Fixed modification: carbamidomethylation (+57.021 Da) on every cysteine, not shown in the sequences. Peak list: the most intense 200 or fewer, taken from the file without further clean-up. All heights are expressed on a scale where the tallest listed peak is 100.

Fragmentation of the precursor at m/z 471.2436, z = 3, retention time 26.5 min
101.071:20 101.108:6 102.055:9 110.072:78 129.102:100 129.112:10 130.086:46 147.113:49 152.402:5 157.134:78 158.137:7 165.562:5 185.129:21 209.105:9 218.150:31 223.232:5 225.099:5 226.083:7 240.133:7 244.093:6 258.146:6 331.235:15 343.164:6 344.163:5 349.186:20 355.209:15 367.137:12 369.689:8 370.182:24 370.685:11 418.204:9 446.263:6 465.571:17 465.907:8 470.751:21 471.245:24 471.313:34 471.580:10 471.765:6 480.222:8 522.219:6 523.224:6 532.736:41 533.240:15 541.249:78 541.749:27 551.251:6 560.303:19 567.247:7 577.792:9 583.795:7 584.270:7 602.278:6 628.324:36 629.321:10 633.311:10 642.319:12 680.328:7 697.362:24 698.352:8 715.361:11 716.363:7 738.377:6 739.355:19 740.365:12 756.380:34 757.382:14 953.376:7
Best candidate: KENETLHNDIAK
Certainty: near certain, 99%
Modifications: none | Monoisotopic mass: 1410.7103 Da | Precursor error: -0.9 ppm
Ions assigned:
101.108	a_1
102.055	Imm-E
110.072	Imm-H
129.102	y_1-H2O
130.086	y_1-NH3
147.113	y_1
157.134	internal IA-CO
158.137	internal IA-CO isotope
185.129	internal IA
218.150	y_2
226.083	internal EN-H2O
240.133	b_2-H2O
244.093	internal EN
258.146	b_2
331.235	y_3
343.164	internal NDI
349.186	y_6^2+
367.137	internal HND
418.204	b_7-NH3^2+
446.263	y_4
465.571	precursor-NH3^3+
465.907	precursor-NH3^3+ isotope
471.245	precursor^3+
471.580	precursor^3+ isotope
480.222	internal LHND
532.736	b_9-NH3^2+
533.240	b_9-NH3^2+ isotope
541.249	b_9^2+
541.749	b_9^2+ isotope
560.303	y_5
577.792	y_10^2+
584.270	b_5-H2O
602.278	b_5
633.311	b_11^2+
642.319	y_11^2+
697.362	y_6
715.361	b_6
716.363	b_6 isotope

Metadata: Proteins were digested with trypsin. Ion dissociation was performed by HCD.